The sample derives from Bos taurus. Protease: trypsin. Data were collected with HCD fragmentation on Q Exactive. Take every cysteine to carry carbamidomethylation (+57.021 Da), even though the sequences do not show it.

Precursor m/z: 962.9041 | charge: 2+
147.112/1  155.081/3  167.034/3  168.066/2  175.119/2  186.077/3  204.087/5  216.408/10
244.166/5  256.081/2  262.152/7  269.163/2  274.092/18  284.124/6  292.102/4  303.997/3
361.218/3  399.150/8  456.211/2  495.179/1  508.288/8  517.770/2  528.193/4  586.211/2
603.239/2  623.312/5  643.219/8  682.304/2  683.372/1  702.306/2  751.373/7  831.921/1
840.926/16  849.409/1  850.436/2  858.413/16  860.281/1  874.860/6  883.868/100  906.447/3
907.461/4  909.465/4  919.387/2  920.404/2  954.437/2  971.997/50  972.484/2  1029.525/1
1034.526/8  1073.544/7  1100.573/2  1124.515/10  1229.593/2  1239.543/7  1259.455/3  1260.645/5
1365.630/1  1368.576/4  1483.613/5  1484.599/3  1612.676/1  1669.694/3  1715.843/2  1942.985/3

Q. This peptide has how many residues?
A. It has 18 residues.

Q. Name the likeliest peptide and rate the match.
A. SAPGEDEDCGGVQDFVSR
How sure: 99%

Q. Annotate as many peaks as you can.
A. 155.081 [internal-PG] | 175.119 [y1] | 262.152 [y2] | 284.124 [internal-PGE] | 361.218 [y3] | 399.150 [internal-PGED] | 508.288 [y4] | 528.193 [internal-PGEDE] | 623.312 [y5] | 643.219 [internal-PGEDED] | 751.373 [y6] | 850.436 [y7] | 874.860 [y16-18(2+)] | 883.868 [y16(2+)] | 907.461 [y8] | 919.387 [y17(2+)] | 1124.515 [y10] | 1239.543 [y11] | 1368.576 [y12] | 1483.613 [y13]

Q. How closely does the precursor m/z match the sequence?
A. Against the calculated m/z of 962.9025, the error is +1.6 ppm.